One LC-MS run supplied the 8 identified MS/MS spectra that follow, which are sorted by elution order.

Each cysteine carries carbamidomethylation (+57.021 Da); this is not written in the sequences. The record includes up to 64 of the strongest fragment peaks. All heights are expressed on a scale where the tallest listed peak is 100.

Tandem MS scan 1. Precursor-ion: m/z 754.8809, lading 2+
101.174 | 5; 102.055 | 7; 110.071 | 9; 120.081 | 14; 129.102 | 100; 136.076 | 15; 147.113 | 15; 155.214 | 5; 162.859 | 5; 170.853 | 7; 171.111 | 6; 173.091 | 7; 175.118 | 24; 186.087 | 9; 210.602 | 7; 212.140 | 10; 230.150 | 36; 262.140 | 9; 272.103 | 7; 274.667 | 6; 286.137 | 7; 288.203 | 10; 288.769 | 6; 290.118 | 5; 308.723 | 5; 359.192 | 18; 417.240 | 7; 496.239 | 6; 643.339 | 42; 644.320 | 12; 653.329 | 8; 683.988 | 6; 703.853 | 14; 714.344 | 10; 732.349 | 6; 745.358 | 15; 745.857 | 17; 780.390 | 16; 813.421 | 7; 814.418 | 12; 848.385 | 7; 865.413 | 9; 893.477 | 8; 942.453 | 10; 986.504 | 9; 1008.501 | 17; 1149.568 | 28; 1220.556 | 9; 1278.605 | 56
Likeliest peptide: NANSLDLHPEELR as its M+1 isotope [high]
Fragment assignments: y1 = 175.118, y2 = 288.203, y3 = 417.240, y5 = 643.339, y6 = 780.390, y7 = 893.477, y8 = 1008.501, b2 = 186.087, b8 = 865.413, b11 = 1220.556, y8-NH3++ = 496.239, y11-NH3++ = 653.329, b8-NH3 = 848.385, prec-NH3++ = 745.857, immonium E = 102.055, immonium H = 110.071

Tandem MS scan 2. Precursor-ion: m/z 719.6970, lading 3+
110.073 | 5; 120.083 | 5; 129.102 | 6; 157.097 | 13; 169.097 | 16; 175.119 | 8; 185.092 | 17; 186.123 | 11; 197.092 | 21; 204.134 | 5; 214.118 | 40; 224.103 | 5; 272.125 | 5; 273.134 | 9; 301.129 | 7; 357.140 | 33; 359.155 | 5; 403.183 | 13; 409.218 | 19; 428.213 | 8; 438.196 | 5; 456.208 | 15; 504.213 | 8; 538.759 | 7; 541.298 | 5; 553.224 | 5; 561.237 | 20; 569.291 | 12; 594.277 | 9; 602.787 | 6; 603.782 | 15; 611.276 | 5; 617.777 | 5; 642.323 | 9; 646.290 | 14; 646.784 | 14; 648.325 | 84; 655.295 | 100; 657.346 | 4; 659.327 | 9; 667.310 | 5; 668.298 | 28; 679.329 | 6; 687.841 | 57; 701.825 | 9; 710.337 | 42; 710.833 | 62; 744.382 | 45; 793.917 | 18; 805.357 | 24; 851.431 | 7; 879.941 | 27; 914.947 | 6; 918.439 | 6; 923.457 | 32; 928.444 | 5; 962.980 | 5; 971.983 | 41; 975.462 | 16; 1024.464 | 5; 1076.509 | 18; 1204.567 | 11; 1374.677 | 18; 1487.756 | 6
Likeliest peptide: VNPSGDVLGLQTGLHGSDFSR as its M+1 isotope [high]
Fragment assignments: y1 = 175.119, y3 = 409.218, y5 = 611.276, y6 = 668.298, y7 = 805.357, y7++ = 403.183, y8 = 918.439, y9 = 975.462, y10 = 1076.509, y10++ = 538.759, y11 = 1204.567, y11++ = 602.787, y12++ = 659.327, y13 = 1374.677, y13++ = 687.841, y14 = 1487.756, y14++ = 744.382, y15++ = 793.917, y16++ = 851.431, y17++ = 879.941, y18++ = 923.457, y19++ = 971.983, y19+++ = 648.325, b2 = 214.118, y11-NH3++ = 594.277, y13-NH3++ = 679.329, y18-NH3++ = 914.947, y19-H2O++ = 962.980, b2-NH3 = 197.092, b5-NH3 = 438.196, b6-NH3 = 553.224, a2 = 186.123, PS-CO internal = 157.097, PS internal = 185.092, GDV internal = 272.125, PSGD internal = 357.140, SGDV internal = 359.155, PSGDV internal = 456.208, PSGDVL internal = 569.291, immonium H = 110.073, immonium F = 120.083

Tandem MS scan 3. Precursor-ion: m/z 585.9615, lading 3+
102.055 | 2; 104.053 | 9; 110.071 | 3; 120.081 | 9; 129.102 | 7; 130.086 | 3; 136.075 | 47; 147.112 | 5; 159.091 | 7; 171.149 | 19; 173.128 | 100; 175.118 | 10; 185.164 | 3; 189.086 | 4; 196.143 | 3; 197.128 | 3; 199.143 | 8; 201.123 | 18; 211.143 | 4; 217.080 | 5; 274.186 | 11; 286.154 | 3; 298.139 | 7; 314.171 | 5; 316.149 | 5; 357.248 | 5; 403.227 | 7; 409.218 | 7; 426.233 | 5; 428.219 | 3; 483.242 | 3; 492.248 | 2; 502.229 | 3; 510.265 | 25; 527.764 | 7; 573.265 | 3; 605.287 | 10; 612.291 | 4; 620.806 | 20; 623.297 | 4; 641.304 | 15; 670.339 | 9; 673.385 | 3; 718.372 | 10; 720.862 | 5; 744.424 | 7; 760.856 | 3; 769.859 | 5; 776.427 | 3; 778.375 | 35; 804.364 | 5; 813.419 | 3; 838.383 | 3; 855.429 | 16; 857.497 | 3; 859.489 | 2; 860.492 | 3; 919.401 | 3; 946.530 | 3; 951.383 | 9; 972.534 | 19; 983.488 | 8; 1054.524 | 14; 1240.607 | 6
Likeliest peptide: SLN[+0.9840]TVWAQHLSDEVR [fairly high]
Fragment assignments: y1 = 175.118, y2 = 274.186, y3 = 403.227, y5 = 605.287, y6 = 718.372, y7 = 855.429, y7++ = 428.219, y8 = 983.488, y8++ = 492.248, y9 = 1054.524, y9++ = 527.764, y10 = 1240.607, y10++ = 620.806, y11++ = 670.339, y12++ = 720.862, y13++ = 778.375, b2 = 201.123, b3 = 316.149, y8-H2O++ = 483.242, y10-NH3++ = 612.291, y13-NH3++ = 769.859, b3-H2O = 298.139, a2 = 173.128, N[+0.9840]T-CO internal = 189.086, N[+0.9840]T internal = 217.080, VW internal = 286.154, N[+0.9840]TVW internal = 502.229, immonium E = 102.055, immonium H = 110.071, immonium W = 159.091

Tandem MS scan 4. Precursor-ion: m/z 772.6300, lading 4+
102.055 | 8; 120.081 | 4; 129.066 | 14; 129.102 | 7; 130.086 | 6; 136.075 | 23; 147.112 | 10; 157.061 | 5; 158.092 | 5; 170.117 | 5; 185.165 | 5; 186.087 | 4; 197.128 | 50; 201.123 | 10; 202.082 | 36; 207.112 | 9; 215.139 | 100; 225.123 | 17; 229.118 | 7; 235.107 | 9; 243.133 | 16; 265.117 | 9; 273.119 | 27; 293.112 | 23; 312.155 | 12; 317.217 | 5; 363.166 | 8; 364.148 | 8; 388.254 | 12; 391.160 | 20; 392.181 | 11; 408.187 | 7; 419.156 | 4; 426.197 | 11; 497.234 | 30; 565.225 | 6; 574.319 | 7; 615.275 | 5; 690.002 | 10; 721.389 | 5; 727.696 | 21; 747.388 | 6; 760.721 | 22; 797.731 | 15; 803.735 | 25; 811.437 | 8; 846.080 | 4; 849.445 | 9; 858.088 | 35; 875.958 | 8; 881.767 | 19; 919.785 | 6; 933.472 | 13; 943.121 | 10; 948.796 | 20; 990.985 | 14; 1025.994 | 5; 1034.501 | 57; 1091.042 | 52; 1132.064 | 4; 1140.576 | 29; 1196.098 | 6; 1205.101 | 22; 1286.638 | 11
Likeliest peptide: EISNAYEVLSDDEKRPLYDQFGEAGIK as its M+1 isotope [high]
Fragment assignments: y1 = 147.112, y3 = 317.217, y4 = 388.254, y6 = 574.319, y7 = 721.389, y8 = 849.445, y13++ = 747.388, y14++ = 811.437, y15++ = 875.958, y16++ = 933.472, y17++ = 990.985, y18++ = 1034.501, y18+++ = 690.002, y19++ = 1091.042, y19+++ = 727.696, y20++ = 1140.576, y20+++ = 760.721, y21++ = 1205.101, y21+++ = 803.735, y22++ = 1286.638, y22+++ = 858.088, y23+++ = 881.767, y24+++ = 919.785, y25+++ = 948.796, b2 = 243.133, y1-H2O = 129.102, y1-NH3 = 130.086, y18-NH3++ = 1025.994, y20-NH3++ = 1132.064, y21-H2O++ = 1196.098, b2-H2O = 225.123, b3-H2O = 312.155, b4-H2O = 426.197, b5-H2O = 497.234, a1 = 102.055, a2 = 215.139, AG internal = 129.066, NA-CO internal = 158.092, NA internal = 186.087, IS internal = 201.123, SN internal = 202.082, AY-CO internal = 207.112, EV internal = 229.118, AY internal = 235.107, YE-CO internal = 265.117, SNA internal = 273.119, YE internal = 293.112, AYE internal = 364.148, DQF internal = 391.160, YEV internal = 392.181, immonium F = 120.081, immonium Y = 136.075

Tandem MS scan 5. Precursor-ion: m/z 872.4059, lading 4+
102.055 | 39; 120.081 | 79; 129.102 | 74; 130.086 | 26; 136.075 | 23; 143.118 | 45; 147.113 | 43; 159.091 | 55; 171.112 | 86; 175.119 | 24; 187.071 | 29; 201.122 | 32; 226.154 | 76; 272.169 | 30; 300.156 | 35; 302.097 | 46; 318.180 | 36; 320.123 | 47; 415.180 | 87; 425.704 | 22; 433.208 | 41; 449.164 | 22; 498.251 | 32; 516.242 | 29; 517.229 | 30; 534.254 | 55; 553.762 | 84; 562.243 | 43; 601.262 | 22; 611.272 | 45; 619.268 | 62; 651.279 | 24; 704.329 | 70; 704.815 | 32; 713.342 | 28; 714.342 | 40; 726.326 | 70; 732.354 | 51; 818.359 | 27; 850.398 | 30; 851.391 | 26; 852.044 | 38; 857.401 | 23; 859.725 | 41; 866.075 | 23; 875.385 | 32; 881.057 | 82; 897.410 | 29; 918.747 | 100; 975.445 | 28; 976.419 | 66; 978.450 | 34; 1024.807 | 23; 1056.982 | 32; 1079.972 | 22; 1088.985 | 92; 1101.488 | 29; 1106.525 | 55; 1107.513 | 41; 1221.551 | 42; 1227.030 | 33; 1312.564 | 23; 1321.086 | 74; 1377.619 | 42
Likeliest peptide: LGEDFGIISTFEPKPM[+15.9949]QGDWN[+0.9840]GAGAHTNYSTK as its M+1 isotope [fairly high]
Fragment assignments: y1 = 147.113, y4 = 498.251, y6 = 713.342, y7 = 850.398, y7++ = 425.704, y9 = 978.450, y11 = 1106.525, y11++ = 553.762, y12 = 1221.551, y12++ = 611.272, y13++ = 704.329, y18++ = 976.419, y18+++ = 651.279, y20++ = 1088.985, y20+++ = 726.326, y22++ = 1227.030, y22+++ = 818.359, y23+++ = 852.044, y24++ = 1321.086, y24+++ = 881.057, y25++ = 1377.619, y25+++ = 918.747, y27+++ = 975.445, b2 = 171.112, b3 = 300.156, b4 = 415.180, b5 = 562.243, b6 = 619.268, b7 = 732.354, y1-H2O = 129.102, y1-NH3 = 130.086, y10-H2O++ = 516.242, y20-CH4SO++ = 1056.982, y20-H2O++ = 1079.972, y24-NH3++ = 1312.564, b6-H2O = 601.262, b7-H2O = 714.342, a2 = 143.118, a5 = 534.254, GE internal = 187.071, IS internal = 201.122, PK internal = 226.154, GED internal = 302.097, FGI internal = 318.180, DFG internal = 320.123, DFGI internal = 433.208, GEDF internal = 449.164, immonium E = 102.055, immonium F = 120.081, immonium Y = 136.075, immonium W = 159.091

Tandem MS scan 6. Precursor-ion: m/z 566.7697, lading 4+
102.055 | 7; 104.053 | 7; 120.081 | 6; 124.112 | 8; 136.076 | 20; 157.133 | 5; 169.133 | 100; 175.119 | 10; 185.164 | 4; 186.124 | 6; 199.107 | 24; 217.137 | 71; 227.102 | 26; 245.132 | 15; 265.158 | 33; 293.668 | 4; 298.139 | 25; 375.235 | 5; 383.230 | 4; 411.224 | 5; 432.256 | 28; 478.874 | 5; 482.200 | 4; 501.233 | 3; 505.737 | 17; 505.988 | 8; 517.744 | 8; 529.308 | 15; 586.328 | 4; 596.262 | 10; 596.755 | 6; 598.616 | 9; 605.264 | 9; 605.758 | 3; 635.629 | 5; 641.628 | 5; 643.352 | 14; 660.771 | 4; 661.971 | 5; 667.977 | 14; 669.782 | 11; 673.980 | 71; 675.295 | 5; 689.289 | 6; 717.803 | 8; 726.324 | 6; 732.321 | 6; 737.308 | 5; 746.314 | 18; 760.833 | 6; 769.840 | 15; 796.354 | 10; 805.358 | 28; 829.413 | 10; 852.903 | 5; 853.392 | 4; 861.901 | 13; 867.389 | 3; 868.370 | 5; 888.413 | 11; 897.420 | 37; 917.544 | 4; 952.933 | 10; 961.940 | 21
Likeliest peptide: LMPEAIASIENVEGEGGPGSLR with a calcium ion in place of two protons (+37.947 Da); the site is not settled [fairly high]
Fragment assignments: y1 = 175.119, y3 = 375.235, y4 = 432.256, y5 = 529.308, y5++ = 265.158, y6 = 586.328, y6++ = 293.668, y7 = 643.352, y9 = 829.413, y12++ = 605.264, y13++ = 669.782, y14++ = 726.324, y15++ = 769.840, y16++ = 805.358, y17++ = 861.901, y18++ = 897.420, y19++ = 961.940, y20++++ = 505.737, b2 = 245.132, y12-H2O++ = 596.262, y13-H2O++ = 660.771, y15-H2O++ = 760.833, y16-H2O++ = 796.354, y17-H2O++ = 852.903, y17-NH3++ = 853.392, y18-H2O++ = 888.413, y19-H2O++ = 952.933, a2 = 217.137, PE-CO internal = 199.107, PE internal = 227.102, PEA internal = 298.139, PEAI internal = 411.224, immonium E = 102.055, immonium M = 104.053, y20++++ iso1 = 505.988

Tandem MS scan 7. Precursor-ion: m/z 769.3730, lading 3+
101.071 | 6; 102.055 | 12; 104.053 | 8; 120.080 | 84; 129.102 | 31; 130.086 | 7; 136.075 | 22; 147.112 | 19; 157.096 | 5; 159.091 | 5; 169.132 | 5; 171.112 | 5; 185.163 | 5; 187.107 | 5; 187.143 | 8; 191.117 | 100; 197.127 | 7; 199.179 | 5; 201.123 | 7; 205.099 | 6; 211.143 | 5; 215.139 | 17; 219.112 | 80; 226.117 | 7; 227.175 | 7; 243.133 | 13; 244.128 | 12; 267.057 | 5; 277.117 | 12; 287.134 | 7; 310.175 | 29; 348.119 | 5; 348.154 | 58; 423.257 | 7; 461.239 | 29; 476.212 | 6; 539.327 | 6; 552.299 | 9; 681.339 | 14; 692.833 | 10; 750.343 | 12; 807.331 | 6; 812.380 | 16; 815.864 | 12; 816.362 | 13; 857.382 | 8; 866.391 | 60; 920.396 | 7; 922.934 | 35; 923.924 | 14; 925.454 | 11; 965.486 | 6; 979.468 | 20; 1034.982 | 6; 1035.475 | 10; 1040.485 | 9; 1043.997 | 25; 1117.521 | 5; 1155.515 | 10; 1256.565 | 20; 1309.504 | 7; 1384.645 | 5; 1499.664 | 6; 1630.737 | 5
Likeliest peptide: AFELITMDKTDDLMEEIYK as its M+1 isotope [high]
Fragment assignments: y1 = 147.112, y2 = 310.175, y3 = 423.257, y4 = 552.299, y5 = 681.339, y6 = 812.380, y7 = 925.454, y8 = 1040.485, y9 = 1155.515, y10 = 1256.565, y11 = 1384.645, y11++ = 692.833, y12 = 1499.664, y12++ = 750.343, y13 = 1630.737, y13++ = 815.864, y14++ = 866.391, y15++ = 922.934, y16++ = 979.468, y17++ = 1043.997, y18++ = 1117.521, b2 = 219.112, b3 = 348.154, b4 = 461.239, y1-H2O = 129.102, y1-NH3 = 130.086, y14-H2O++ = 857.382, y17-H2O++ = 1034.982, y17-NH3++ = 1035.475, a2 = 191.117, IT-CO internal = 187.143, IT-H2O internal = 197.127, LI-CO internal = 199.179, IT internal = 215.139, LI internal = 227.175, EL internal = 243.133, DK internal = 244.128, FE internal = 277.117, TMD internal = 348.119, TMDK internal = 476.212, immonium E = 102.055, immonium M = 104.053, immonium F = 120.080, immonium Y = 136.075, y13++ iso1 = 816.362

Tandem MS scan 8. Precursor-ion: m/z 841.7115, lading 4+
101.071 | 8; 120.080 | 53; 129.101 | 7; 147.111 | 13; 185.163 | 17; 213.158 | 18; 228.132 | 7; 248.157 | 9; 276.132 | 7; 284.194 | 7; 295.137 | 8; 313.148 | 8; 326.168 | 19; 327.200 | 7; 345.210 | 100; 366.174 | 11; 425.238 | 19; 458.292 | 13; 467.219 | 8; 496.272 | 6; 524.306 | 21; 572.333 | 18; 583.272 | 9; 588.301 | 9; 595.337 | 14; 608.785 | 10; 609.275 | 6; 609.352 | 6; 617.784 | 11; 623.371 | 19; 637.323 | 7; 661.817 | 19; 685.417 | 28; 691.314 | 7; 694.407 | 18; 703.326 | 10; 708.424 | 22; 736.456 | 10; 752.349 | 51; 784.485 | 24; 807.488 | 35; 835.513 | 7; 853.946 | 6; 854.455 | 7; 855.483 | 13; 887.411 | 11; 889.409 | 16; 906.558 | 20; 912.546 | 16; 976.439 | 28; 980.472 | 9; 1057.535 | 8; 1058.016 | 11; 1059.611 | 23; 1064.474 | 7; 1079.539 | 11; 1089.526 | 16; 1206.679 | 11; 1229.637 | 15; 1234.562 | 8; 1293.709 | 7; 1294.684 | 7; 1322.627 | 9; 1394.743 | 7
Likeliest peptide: LVAPIDVVVPPGNTGLDPSQTSFFQVLNIPTK [high]
Fragment assignments: y1 = 147.111, y2 = 248.157, y3 = 345.210, y4 = 458.292, y5 = 572.333, y6 = 685.417, y7 = 784.485, y8 = 912.546, y9 = 1059.611, y10 = 1206.679, y11 = 1293.709, y12 = 1394.743, y15++ = 853.946, b2 = 213.158, b3 = 284.194, b6 = 609.352, b7 = 708.424, b8 = 807.488, b9 = 906.558, y1-H2O = 129.101, y3-H2O = 327.200, a2 = 185.163, QV internal = 228.132, FQ internal = 276.132, PSQ-H2O internal = 295.137, PSQ internal = 313.148, PID internal = 326.168, PPGN internal = 366.174, PIDV internal = 425.238, PPGNT internal = 467.219, PIDVV internal = 524.306, PIDVVV internal = 623.371, immonium Q = 101.071, immonium F = 120.080, y15++ iso1 = 854.455

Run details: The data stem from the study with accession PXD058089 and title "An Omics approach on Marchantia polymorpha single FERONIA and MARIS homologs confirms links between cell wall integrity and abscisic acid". This one is from Marchantia polymorpha. Sample details: run type: fraction series; material: thallus with rhizoids; pooled conditions: Tak-1, Tak-2, Mpfer-1, Mpmri-1; extract: strong cation exchange fractionation; fraction: SCX fraction 8. The protein sample was treated with trypsin for digestion. Acquisition: HCD on Q Exactive Plus.